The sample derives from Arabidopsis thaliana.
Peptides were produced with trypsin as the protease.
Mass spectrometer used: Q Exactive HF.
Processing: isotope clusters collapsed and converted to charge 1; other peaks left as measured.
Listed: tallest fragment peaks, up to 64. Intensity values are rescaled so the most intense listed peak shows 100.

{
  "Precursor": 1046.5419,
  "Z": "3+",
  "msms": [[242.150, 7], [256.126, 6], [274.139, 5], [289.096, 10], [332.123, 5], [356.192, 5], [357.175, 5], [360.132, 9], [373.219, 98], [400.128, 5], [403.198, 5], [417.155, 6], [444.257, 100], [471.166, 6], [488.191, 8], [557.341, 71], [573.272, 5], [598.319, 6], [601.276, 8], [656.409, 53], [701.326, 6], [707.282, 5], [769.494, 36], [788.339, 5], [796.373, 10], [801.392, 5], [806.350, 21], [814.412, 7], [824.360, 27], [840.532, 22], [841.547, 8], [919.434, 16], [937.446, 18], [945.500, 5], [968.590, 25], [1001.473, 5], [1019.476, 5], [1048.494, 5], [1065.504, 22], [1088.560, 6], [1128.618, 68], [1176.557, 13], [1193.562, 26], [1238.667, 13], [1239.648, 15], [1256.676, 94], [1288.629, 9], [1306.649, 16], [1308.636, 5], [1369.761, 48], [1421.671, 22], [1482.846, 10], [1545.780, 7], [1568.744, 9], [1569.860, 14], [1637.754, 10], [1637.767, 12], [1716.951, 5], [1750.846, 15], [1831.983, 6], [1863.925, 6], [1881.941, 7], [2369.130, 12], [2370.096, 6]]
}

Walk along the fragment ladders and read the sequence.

From precursor m/z 1046.5419 and charge 3+, the neutral mass comes to 3136.604 Da.

Start at 19.018 (water plus a proton) and follow the y series from the C-terminus:
y ion 373.219: +354.201 = residues left unassigned
y ion 444.257: +71.038 = A
y ion 557.341: +113.084 = L/I
y ion 656.409: +99.068 = V
y ion 769.494: +113.085 = L/I
y ion 840.532: +71.038 = A
y ion 968.590: +128.058 = Q
y ion 1128.618: +160.028 = C(+57.02)
y ion 1256.676: +128.058 = Q
y ion 1369.761: +113.085 = L/I
y ion 1482.846: +113.085 = L/I
y ion 1716.951: +234.105 = possibly A + Y, or F + S, or H + P (order not shown)
y ion 1831.983: +115.032 = D
How far from the last y ion to MH+? 1305.63 = residues left unassigned

The b ions, taken from the N-terminus, build up from a proton (1.007):
b ion 274.139: +273.132 = possibly C(+57.02) + L/I (order not shown)
b ion 824.360: +550.221 = residues left unassigned
b ion 937.446: +113.086 = L/I
b ion 1065.504: +128.058 = Q
b ion 1193.562: +128.058 = Q
b ion 1306.649: +113.087 = L/I
b ion 1421.671: +115.022 = D
b ion 1568.744: +147.073 = F
b ion 1881.941: +313.197 = residues left unassigned
b ion 2369.130: +487.189 = residues left unassigned

Joining the ladders at b 1568.744 and y 1482.846: 87.03 = S

Reading, N- to C-terminus: <273.132><550.221>LQQLDFSLLQC(+57.02)QALVLA<354.201> (unresolved stretches are given as masses). Each L may be isoleucine.

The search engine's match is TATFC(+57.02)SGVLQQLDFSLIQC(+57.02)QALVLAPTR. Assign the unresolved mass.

TAT weighs 273.132, for the gap of 273.132.
FC(+57.02)SGV weighs 550.221, for the gap of 550.221.
PTR weighs 354.202, for the gap of 354.201.
The whole peptide comes to 3136.605 Da, against 3136.604 measured.

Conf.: 0.95
Fragment matches:
242.150,int. LQ
256.126,b3-18
274.139,b3
289.096,int. QC(+57.02)
356.192,y3-17
357.175,int. QLD
360.132,int. C(+57.02)QA
373.219,y3
403.198,b4-18
417.155,int. QC(+57.02)Q
444.257,y4
488.191,int. QC(+57.02)QA
557.341,y5
656.409,y6
707.282,b7-18
769.494,y7
806.350,b8-18
824.360,b8
840.532,y8
919.434,b9-18
937.446,b9
968.590,y9
1065.504,b10
1128.618,y10
1193.562,b11
1238.667,y11-18
1239.648,y11-17
1256.676,y11
1288.629,b12-18
1306.649,b12
1369.761,y12
1421.671,b13
1482.846,y13
1568.744,b14
1637.767,b15-18
1716.951,y15
1750.846,b16-18
1831.983,y16
1863.925,b17-18
1881.941,b17
2369.130,b21